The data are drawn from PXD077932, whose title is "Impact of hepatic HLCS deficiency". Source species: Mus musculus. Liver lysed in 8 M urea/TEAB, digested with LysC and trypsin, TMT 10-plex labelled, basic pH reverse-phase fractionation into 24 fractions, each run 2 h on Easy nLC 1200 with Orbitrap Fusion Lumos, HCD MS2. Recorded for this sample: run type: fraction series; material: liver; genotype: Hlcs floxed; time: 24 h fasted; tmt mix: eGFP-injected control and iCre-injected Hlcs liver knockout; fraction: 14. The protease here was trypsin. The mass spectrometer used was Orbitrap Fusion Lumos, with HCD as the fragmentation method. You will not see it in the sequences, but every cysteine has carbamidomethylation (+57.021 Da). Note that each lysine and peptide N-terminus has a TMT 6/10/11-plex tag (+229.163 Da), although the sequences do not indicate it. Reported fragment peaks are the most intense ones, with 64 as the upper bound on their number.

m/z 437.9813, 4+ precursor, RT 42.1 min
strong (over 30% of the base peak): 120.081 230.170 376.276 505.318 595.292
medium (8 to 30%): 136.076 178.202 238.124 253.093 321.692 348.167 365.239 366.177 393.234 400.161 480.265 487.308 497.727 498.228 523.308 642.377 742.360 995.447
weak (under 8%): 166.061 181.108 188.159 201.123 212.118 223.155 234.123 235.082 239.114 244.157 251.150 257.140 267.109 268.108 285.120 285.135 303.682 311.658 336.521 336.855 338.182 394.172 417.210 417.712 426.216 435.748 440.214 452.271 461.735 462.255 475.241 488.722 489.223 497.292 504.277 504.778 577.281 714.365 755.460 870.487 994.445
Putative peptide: YSDFHDLHEK 0.99
Theoretical neutral mass: 1747.8935 Da | Precursor mass error: +1.5 ppm | Share of listed intensity explained: 80% | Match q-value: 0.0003 | Source protein: Nischarin (Nisch, Q80TM9) | Organism: Mus musculus
Fragment matches: {"y1": 376.276, "y2": 505.318, "y3": 642.377, "y3^2": 321.692, "y4": 755.460, "y5": 870.487, "y5^2": 435.748, "y6^2": 504.277, "y6^3": 336.521, "b1": 393.234, "b2": 480.265, "b3": 595.292, "b4": 742.360, "b5^2": 440.214, "b6": 994.445, "b6^2": 497.727, "y2-H2O": 487.308, "y2-H2O^2": 244.157, "b2-H2O": 462.255, "b3-H2O": 577.281, "b6-H2O^2": 488.722, "a1": 365.239, "a2": 452.271, "a4": 714.365, "internal LH-CO": 223.155, "internal HE-CO": 239.114, "internal LH": 251.150, "internal HD": 253.093, "internal FH-CO": 257.140, "internal HE": 267.109, "internal FH": 285.135, "internal HDL": 366.177, "internal DFH": 400.161, "Imm-F": 120.081, "Imm-Y": 136.076, "cleaved tag": 230.170, "y6^2+i": 504.778}